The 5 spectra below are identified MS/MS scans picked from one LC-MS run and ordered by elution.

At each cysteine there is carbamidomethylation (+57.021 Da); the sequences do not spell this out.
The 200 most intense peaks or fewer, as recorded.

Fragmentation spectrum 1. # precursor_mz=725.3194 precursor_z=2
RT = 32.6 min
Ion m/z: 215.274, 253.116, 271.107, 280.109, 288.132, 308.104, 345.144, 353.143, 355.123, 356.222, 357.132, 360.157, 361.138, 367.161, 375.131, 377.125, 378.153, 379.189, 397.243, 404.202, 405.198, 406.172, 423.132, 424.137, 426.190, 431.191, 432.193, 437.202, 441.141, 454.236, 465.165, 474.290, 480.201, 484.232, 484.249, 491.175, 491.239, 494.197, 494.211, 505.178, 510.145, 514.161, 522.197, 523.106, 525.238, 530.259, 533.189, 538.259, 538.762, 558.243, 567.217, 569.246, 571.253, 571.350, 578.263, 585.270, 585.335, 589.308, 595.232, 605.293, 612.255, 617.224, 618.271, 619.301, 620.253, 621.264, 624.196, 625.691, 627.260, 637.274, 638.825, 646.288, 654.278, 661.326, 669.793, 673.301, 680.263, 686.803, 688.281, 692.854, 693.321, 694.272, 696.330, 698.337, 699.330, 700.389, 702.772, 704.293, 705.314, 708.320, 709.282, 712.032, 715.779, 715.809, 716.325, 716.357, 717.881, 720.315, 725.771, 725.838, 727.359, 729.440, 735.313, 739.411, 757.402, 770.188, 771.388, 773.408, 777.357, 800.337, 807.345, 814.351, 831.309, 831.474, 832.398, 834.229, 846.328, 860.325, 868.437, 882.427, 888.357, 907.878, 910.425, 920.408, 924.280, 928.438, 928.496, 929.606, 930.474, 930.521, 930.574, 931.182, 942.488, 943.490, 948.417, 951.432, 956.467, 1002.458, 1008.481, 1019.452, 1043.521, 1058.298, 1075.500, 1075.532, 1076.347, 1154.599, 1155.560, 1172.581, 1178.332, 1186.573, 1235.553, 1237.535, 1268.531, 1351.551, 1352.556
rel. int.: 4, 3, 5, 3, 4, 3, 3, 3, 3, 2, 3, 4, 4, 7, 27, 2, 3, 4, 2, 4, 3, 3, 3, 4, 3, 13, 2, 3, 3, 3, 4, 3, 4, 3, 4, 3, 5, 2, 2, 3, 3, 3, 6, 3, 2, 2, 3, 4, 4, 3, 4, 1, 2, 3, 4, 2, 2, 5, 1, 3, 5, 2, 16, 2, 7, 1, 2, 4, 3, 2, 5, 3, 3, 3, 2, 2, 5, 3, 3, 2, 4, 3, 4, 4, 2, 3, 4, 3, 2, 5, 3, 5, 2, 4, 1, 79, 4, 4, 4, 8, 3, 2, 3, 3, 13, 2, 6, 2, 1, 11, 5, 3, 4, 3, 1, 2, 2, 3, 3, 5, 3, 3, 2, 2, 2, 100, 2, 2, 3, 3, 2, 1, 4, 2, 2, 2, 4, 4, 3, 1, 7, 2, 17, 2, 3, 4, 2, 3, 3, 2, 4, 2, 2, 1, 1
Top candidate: VDCFPDPGASEQK (prob. 99%)
Matched intensity: 41% | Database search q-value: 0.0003 | Order not shown by the fragments: V1-D2, P5-D6, S10-K13
Peak labels:
* 928.438 = y9
* 716.357 = y7
* 375.131 = b3
* 1075.500 = y10
* 618.271 = y11^2+
* 367.161 = internal PDPG
* 522.197 = b4
* 491.239 = y4
* 698.337 = y7-H2O
* 538.259 = y10^2+
* 538.762 = y10^2+ isotope
* 1235.553 = y11
* 360.157 = internal FPD
* 888.357 = b8
* 423.132 = internal DCF
* 814.351 = y8-NH3
* 280.109 = internal CF-CO
* 308.104 = internal CF
* 699.330 = y7-NH3
* 910.425 = y9-H2O
* 619.301 = y6
* 716.325 = parent-H2O^2+

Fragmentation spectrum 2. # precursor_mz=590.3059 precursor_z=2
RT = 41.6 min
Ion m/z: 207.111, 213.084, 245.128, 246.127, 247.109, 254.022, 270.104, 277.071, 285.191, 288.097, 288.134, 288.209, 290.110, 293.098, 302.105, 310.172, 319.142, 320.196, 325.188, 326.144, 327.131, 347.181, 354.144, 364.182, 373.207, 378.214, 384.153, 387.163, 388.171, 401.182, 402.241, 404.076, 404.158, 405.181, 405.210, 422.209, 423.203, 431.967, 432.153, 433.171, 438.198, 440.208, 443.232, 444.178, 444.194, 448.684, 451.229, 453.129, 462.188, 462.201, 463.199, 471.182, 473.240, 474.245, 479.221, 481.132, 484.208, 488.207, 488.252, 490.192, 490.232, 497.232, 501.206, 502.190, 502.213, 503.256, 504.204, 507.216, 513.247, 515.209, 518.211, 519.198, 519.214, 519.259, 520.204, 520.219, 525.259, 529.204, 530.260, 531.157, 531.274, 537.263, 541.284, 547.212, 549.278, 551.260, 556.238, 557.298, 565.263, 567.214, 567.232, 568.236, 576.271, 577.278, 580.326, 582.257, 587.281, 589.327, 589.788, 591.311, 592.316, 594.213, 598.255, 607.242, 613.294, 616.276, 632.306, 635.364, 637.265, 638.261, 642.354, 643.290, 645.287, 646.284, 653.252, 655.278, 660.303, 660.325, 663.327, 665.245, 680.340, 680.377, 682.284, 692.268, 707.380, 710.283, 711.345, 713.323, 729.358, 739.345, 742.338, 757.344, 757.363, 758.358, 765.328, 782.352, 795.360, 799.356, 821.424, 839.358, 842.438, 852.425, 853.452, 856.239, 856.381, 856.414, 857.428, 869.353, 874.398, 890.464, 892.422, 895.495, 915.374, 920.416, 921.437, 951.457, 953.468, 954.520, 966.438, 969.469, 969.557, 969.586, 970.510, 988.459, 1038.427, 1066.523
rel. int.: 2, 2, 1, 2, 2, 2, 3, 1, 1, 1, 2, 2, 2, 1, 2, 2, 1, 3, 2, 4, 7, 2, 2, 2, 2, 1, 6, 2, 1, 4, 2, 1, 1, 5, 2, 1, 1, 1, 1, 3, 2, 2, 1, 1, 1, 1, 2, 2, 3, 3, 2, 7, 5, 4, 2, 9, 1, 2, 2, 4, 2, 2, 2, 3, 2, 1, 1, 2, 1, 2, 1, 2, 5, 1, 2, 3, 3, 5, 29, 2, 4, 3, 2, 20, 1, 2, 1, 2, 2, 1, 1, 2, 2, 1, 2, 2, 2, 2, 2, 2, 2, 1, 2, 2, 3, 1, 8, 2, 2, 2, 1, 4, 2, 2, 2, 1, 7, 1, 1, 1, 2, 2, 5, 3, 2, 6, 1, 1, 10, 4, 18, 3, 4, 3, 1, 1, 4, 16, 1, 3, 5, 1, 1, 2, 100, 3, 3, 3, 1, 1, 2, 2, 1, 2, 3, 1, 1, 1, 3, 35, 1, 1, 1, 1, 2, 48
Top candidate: IPIGGPDGYYK (prob. 99%)
Matched intensity: 45% | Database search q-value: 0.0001 | Order not shown by the fragments: Y10-K11
Peak labels:
* 856.381 = y8
* 1066.523 = y10
* 969.469 = y9
* 530.260 = y4
* 742.338 = y6
* 799.356 = y7
* 327.131 = internal YY
* 384.153 = internal GYY
* 473.240 = y3
* 433.171 = internal PDGY
* 537.263 = internal PIGGPD
* 839.358 = y8-NH3
* 525.259 = y10-NH3^2+
* 310.172 = y2
* 645.287 = y5
* 707.380 = b8
* 325.188 = internal PIGG
* 852.425 = b9-H2O
* 951.457 = y9-H2O

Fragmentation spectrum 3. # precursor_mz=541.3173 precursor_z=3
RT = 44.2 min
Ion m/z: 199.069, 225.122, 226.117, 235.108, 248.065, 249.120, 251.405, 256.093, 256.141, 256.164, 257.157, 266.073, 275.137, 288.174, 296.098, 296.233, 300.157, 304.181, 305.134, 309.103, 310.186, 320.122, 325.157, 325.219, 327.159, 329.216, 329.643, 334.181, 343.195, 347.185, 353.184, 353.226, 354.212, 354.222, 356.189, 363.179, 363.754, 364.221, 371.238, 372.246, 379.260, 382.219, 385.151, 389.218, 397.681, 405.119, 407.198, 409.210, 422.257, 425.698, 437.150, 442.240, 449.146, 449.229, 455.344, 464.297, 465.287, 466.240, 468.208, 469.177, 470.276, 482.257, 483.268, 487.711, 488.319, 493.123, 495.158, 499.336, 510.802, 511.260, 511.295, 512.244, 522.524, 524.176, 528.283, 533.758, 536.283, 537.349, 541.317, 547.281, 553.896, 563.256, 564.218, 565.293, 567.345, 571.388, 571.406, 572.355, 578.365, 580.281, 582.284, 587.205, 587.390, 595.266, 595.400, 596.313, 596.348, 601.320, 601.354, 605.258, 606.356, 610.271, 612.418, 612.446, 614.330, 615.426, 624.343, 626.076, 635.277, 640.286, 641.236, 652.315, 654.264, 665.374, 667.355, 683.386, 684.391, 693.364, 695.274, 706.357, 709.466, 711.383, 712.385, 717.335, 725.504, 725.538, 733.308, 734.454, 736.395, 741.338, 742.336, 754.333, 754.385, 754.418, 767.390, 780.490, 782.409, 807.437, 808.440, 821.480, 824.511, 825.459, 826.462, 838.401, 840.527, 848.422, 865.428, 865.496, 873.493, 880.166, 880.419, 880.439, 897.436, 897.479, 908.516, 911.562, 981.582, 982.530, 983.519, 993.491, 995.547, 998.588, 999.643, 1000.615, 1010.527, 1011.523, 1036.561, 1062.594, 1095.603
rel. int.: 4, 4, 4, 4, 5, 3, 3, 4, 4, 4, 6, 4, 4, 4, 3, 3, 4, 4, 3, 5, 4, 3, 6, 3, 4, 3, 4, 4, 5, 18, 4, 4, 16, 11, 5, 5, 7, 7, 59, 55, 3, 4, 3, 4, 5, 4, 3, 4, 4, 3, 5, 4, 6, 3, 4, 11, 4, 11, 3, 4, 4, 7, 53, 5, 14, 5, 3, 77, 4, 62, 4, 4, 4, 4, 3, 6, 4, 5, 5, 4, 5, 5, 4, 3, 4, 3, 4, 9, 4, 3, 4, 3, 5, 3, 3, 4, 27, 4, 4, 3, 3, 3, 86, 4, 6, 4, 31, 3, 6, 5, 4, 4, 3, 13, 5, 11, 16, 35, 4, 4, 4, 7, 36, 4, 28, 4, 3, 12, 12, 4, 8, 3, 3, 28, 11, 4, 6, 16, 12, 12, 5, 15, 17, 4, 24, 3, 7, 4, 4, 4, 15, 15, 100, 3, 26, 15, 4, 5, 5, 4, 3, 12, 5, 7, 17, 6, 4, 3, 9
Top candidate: RPGAEISADLLKPVR (prob. 99%)
Matched intensity: 49% | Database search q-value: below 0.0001 | Order not shown by the fragments: R1-A4, P13-R15
Peak labels:
* 897.436 = b9
* 612.418 = y5
* 499.336 = y4
* 511.260 = b5
* 371.238 = y3
* 483.268 = a5
* 693.364 = b7-H2O
* 624.343 = b6
* 725.504 = y6
* 754.418 = a8
* 596.348 = a6
* 840.527 = y7
* 347.185 = b7-H2O^2+
* 1010.527 = b10
* 354.212 = y3-NH3
* 911.562 = y8
* 880.419 = b9-NH3
* 998.588 = y9
* 354.222 = a4
* 711.383 = b7
* 1011.523 = b10 isotope
* 257.157 = y2-NH3
* 782.409 = b8
* 356.189 = b7^2+
* 982.530 = a10
* 541.317 = parent^3+
* 226.117 = internal PGA
* 382.219 = b4
* 993.491 = b10-NH3
* 353.226 = y3-H2O
* 981.582 = y9-NH3
* 300.157 = internal ADL
* 595.400 = y5-NH3
* 449.229 = b9^2+

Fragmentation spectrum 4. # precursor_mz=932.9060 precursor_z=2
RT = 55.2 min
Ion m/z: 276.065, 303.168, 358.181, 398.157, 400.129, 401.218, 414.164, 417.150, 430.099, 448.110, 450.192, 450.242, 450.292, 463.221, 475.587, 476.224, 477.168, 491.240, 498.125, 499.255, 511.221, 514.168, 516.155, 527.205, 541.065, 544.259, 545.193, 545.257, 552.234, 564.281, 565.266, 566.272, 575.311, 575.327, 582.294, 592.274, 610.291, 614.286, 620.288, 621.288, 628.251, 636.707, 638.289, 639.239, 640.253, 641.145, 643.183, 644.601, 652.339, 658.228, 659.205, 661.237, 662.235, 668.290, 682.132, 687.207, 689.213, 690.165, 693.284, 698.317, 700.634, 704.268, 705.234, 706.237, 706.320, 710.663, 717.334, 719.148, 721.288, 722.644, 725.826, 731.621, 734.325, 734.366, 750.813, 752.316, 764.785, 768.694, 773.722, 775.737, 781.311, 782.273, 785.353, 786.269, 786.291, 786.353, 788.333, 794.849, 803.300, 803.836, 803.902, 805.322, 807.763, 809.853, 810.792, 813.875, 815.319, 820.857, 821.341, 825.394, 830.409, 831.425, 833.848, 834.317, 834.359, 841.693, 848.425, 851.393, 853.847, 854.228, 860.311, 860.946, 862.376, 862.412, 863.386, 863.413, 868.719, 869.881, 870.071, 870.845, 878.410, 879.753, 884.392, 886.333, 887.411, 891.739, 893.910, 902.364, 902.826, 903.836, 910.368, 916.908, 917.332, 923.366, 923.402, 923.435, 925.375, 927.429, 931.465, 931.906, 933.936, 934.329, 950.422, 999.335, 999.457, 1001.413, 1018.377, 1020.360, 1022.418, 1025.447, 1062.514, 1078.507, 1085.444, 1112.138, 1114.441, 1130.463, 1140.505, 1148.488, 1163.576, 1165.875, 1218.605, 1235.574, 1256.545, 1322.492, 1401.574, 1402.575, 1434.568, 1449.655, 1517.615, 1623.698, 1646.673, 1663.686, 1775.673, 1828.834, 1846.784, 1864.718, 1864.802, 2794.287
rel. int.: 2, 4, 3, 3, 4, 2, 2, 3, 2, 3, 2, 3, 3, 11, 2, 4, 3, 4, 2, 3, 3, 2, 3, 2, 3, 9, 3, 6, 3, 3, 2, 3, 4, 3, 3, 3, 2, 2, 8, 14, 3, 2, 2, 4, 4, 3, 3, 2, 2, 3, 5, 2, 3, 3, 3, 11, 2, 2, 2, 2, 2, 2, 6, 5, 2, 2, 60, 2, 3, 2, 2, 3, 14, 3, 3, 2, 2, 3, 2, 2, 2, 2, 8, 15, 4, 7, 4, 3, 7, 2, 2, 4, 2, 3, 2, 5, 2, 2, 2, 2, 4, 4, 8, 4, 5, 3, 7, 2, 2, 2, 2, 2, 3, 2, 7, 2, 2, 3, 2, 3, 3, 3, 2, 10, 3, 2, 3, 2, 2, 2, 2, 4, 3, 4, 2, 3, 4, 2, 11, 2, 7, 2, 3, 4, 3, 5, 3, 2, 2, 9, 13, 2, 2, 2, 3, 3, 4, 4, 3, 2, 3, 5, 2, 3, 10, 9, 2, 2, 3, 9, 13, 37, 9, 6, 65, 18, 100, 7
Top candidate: QQCDDGVMTLPECVGR (prob. 90%)
Matched intensity: 26% | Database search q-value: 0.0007 | Order not shown by the fragments: Q1-C3, G6-V7, M8-T9, C13-R16
Peak labels:
* 1864.802 = parent
* 717.334 = y6
* 786.269 = b7-NH3
* 1062.514 = y9
* 687.207 = b6-NH3
* 620.288 = y5
* 803.300 = b7
* 400.129 = b3-NH3
* 491.240 = y4
* 1148.488 = b10
* 830.409 = y7
* 417.150 = b3
* 1018.377 = b9-NH3
* 1130.463 = b10-H2O
* 917.332 = b8-NH3
* 1218.605 = y11
* 514.168 = b4-H2O

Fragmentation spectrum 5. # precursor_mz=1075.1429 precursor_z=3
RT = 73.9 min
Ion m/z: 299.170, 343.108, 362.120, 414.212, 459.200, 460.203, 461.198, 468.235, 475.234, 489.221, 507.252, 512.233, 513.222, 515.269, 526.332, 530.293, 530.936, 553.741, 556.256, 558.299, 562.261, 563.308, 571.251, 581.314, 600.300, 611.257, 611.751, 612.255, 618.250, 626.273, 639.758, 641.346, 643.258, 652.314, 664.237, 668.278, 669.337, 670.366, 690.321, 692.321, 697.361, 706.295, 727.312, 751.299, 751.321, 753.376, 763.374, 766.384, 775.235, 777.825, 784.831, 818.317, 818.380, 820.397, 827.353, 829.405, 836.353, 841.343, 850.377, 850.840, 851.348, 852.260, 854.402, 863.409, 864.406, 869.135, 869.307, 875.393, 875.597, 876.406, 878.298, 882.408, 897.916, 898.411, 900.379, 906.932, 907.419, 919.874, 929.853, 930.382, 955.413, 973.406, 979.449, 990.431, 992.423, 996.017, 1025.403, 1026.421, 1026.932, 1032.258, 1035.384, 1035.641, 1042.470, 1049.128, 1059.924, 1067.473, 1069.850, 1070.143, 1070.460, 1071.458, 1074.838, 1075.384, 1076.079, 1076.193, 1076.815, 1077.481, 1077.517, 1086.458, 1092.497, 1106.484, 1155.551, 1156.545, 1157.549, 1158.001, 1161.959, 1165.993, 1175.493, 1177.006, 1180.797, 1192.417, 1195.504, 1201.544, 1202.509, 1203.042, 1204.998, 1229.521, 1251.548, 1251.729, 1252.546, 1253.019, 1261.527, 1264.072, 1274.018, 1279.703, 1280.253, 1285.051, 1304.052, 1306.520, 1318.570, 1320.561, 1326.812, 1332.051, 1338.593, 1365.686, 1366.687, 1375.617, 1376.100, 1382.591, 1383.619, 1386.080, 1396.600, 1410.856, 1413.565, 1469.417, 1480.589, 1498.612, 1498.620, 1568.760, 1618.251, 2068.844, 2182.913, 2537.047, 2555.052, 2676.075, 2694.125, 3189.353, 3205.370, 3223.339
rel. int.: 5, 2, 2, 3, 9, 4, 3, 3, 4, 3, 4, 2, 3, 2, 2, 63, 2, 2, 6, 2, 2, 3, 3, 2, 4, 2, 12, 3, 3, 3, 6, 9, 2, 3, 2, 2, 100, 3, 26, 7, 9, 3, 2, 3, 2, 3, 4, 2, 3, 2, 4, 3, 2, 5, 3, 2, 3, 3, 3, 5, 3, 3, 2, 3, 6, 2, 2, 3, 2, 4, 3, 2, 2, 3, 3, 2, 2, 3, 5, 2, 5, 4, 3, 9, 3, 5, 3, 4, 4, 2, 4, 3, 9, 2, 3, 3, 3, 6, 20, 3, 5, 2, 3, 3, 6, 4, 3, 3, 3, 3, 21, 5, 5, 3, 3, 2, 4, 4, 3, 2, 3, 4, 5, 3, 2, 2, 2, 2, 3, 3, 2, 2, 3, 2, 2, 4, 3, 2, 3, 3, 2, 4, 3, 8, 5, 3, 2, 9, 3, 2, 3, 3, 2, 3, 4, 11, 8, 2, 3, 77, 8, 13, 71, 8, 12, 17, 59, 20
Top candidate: LGQCPIPEM[+15.9949]IPLCAESCFNDGQCPGTQK (prob. 99%)
Matched intensity: 51% | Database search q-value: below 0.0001 | Order not shown by the fragments: L1-Q3, E8-M9, P11-L12, C13-E15, F18-N19, P24-K28
Peak labels:
* 669.337 = b6
* 2068.844 = y18
* 2555.052 = y22
* 530.293 = y5
* 690.321 = y6
* 1155.551 = b10
* 2537.047 = y22-H2O
* 2694.125 = b23
* 1498.612 = y13
* 641.346 = a6
* 697.361 = internal PIPEM[+15.9949]I
* 990.431 = y9
* 459.200 = b4
* 1042.470 = b9
* 1365.686 = b12
* 2676.075 = b23-H2O
* 556.256 = b5
* 1366.687 = b12 isotope
* 299.170 = b3
* 929.853 = y16^2+
* 1156.545 = b10 isotope
* 1157.549 = b10 2nd isotope
* 1026.421 = y18-NH3^2+
* 973.406 = y9-NH3
* 460.203 = b4 isotope
* 1480.589 = y13-H2O
* 626.273 = y11^2+
* 1252.546 = y11 isotope
* 571.251 = internal PLCAE
* 706.295 = y12^2+
* 1086.458 = y10-H2O
* 875.393 = y8
* 652.314 = b6-NH3
* 841.343 = y15-NH3^2+
* 766.384 = b7
* 818.380 = y7
* 1229.521 = y21^2+
* 1251.548 = y11

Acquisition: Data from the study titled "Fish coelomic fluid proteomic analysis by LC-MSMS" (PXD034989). Proteins were subjected to digestion with trypsin. The instrument used was timsTOF Pro.